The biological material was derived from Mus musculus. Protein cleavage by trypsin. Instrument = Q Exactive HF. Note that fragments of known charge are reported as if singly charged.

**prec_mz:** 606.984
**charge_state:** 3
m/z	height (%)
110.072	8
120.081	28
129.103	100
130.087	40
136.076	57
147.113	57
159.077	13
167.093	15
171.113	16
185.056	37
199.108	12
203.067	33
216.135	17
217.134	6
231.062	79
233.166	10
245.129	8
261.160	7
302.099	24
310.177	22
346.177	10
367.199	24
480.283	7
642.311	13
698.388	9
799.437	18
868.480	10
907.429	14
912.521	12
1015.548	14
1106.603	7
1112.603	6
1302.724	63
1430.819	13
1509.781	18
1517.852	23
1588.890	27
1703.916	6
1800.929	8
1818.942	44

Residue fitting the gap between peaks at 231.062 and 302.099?
Taking the difference yields 71.037, in agreement with alanine (A), residue mass 71.037.

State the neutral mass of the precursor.
Evaluating 3 × (m/z − 1.00728) gives 1817.930 Da.

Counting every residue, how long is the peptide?
16 residues in total.

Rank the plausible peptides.
- DDASKPVH(cam)LTAFLGYK (0.90)

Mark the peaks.
110.072 [imm H]; 120.081 [imm F]; 129.103 [y_1-18]; 130.087 [y_1-17]; 136.076 [imm Y]; 147.113 [y_1]; 159.077 [internal-AS]; 171.113 [internal-LG]; 203.067 [a_2]; 216.135 [internal-SK]; 231.062 [b_2]; 233.166 [internal-FL-28]; 261.160 [internal-FL]; 302.099 [b_3]; 310.177 [y_2]; 367.199 [y_3]; 480.283 [y_4]; 698.388 [y_6]; 799.437 [y_7]; 907.429 [b_8]; 912.521 [y_8]; 1106.603 [y_9]; 1302.724 [y_11]; 1430.819 [y_12]; 1509.781 [b_14]; 1517.852 [y_13]; 1588.890 [y_14]; 1703.916 [y_15]; 1818.942 [prec]

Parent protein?
Large ribosomal subunit protein uL3 (Rpl3, P27659), residues 35 to 50.

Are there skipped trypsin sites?
None present.

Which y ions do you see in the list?
y1, y2, y3, y4, y6, y7, y8, y9, y11, y12, y13, y14 and y15.